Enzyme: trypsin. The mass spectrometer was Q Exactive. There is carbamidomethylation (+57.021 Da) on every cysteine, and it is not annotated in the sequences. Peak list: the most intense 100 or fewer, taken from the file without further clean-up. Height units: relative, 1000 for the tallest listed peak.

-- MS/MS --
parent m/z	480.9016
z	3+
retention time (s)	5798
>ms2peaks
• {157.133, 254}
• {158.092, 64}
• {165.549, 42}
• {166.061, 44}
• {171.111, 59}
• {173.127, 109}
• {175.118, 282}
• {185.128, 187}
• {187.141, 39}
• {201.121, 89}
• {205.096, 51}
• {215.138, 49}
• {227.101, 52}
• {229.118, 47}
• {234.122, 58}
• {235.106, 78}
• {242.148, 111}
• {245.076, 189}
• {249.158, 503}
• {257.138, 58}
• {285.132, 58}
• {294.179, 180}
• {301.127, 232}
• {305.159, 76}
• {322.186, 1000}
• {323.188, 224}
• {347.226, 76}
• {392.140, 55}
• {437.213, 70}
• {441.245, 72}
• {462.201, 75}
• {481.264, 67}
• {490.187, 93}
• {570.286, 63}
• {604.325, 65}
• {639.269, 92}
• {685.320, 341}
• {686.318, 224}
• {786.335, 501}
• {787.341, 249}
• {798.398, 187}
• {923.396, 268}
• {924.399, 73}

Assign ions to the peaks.
y1+ +R at 175.118, y2+ +F at 322.186, y3+ +D at 437.213, y5+ +SD at 639.269, y6+ +F at 786.335, y7+ +H at 923.396, y7++ at 462.201, b2+ +IA at 185.128, b3+ +G at 242.148, y1-NH3+ at 158.092, y2-NH3+ at 305.159, a2+ at 157.133, internal-GI at 171.111, internal-FS at 235.106, internal-HF-CO at 257.138, internal-HF at 285.132, internal-YH at 301.127, y2+ isotope at 323.188, y6+ isotope at 787.341, y7+ isotope at 924.399

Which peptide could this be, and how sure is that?
* IAGIYHFSDDFR	0.99